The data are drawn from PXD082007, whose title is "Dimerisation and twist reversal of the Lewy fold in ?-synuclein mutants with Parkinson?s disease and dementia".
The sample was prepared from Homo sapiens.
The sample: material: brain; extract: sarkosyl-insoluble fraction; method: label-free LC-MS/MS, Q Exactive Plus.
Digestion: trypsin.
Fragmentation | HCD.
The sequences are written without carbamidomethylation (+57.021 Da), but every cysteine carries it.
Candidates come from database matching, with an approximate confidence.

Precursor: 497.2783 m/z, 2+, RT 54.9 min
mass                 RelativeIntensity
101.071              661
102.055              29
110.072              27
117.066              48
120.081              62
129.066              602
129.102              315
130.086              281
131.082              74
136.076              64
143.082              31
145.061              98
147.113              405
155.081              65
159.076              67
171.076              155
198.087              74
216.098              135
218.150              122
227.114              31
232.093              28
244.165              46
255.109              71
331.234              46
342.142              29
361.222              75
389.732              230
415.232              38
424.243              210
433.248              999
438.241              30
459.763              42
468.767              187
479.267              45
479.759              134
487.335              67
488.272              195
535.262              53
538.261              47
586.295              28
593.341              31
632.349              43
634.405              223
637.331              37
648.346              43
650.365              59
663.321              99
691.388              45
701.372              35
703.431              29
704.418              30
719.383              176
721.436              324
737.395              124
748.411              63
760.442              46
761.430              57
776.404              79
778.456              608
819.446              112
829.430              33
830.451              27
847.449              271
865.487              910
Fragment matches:
147.113,y(1)+ +K
218.150,y(2)+ +A
331.234,y(3)+ +L
487.335,y(4)+ +R
634.405,y(5)+ +F
721.436,y(6)+ +S
361.222,y(6)++
778.456,y(7)+ +G
389.732,y(7)++
865.487,y(8)+ +S
433.248,y(8)++
468.767,y(9)++ +A
129.066,b(2)+ +GA
216.098,b(3)+ +S
663.321,b(7)+
776.404,b(8)+ +L
847.449,b(9)+ +A
129.102,y(1)-H2O+
130.086,y(1)-NH3+
703.431,y(6)-H2O+
760.442,y(7)-H2O+
761.430,y(7)-NH3+
424.243,y(8)-H2O++
459.763,y(9)-H2O++
198.087,b(3)-H2O+
255.109,b(4)-H2O+
342.142,b(5)-H2O+
829.430,b(9)-H2O+
101.071,a(2)+
748.411,a(8)+
819.446,a(9)+
488.272,p-H2O++
117.066,int. SG-CO
131.082,int. AS-CO
145.061,int. SG
159.076,int. AS
232.093,int. SGS
120.081,imm F
Interpretation: GASGSFRLAK (99%)
Modified residues: none; Molecular formula: C43H72N14O13; Calculated mass: 992.5403 Da; Precursor error: +1.7 ppm; Matched intensity: 84%; Bonds covered: 9 of 9; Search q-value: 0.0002; Species: Homo sapiens; Termini: one end was not made by the enzyme; Order not fixed by the main ion series: none